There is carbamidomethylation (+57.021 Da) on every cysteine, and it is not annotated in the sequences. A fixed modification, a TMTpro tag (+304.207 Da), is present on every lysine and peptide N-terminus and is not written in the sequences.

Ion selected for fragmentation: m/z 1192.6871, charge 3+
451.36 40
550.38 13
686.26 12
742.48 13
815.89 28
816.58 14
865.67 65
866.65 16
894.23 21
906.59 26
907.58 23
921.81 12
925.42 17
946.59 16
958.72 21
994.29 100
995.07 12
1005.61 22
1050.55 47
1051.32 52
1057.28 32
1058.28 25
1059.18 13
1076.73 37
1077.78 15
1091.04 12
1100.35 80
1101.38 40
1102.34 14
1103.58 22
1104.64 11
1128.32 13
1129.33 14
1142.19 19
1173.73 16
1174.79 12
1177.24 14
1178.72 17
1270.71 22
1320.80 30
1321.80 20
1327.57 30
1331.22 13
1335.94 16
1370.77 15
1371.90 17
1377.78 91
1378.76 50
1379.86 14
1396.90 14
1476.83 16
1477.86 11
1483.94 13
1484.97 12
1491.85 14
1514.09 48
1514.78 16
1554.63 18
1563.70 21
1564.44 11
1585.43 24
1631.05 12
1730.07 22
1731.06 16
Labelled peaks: 451.36 (y1 +K), 550.38 (y2 +V), 906.59 (y5 +DQL), 1005.61 (y6 +V), 1076.73 (y7 +A), 1320.80 (y9 +N(deam)E), 1377.78 (y10 +G), 1476.83 (y11 +V), 1103.58 (y18(2+)), 946.59 (b6), 1370.77 (b10), 1483.94 (b11 +L), 1631.05 (b12 +F), 1730.07 (b13 +V), 865.67 (b13(2+)), 894.23 (b14(2+) +G), 958.72 (b15(2+) +E), 994.29 (b16(2+) +A), 1050.55 (b17(2+) +L), 1100.35 (b18(2+) +V), 1335.94 (b23(2+)), 1514.09 (b26(2+) +DQL), 1563.70 (b27(2+) +V), 1177.24 (b20-H2O(2+)), 1554.63 (b27-H2O(2+)), 1077.78 (y7 iso1), 1321.80 (y9 iso1), 1378.76 (y10 iso1), 1477.86 (y11 iso1), 1484.97 (b11 iso1), 1731.06 (b13 iso1)
Candidate: LITVNTPDLVLFVGEALVGN(deam)EAVDQLVK
Estimated probability: 85%
Mods: deamidation on N20 | Error: +1.0 ppm | Matched intensity: 61% | From protein: Signal recognition particle receptor subunit alpha (SRPRA, P08240) | Location: 538-565 | Species: Homo sapiens | Neutral mass: 3575.039 Da

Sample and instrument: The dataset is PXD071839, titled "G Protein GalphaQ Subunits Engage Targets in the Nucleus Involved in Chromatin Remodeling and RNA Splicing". The sample was taken from Homo sapiens. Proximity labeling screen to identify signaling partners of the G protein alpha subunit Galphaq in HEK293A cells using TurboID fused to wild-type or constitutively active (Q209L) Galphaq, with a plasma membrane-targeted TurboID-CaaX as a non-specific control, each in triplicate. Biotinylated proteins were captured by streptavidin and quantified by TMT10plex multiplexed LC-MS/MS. Experimental condition: strain: HEK293A; material: cells; extract: streptavidin pulldown of biotinylated proteins; multiplexed conditions: Galphaq(Q209L)-TurboID, Galphaq(wild type)-TurboID, TurboID-CaaX control. The peptides result from digestion with trypsin. Run on Orbitrap Fusion, fragmented with CID. Expect fragment mass errors of up to 0.5 m/z.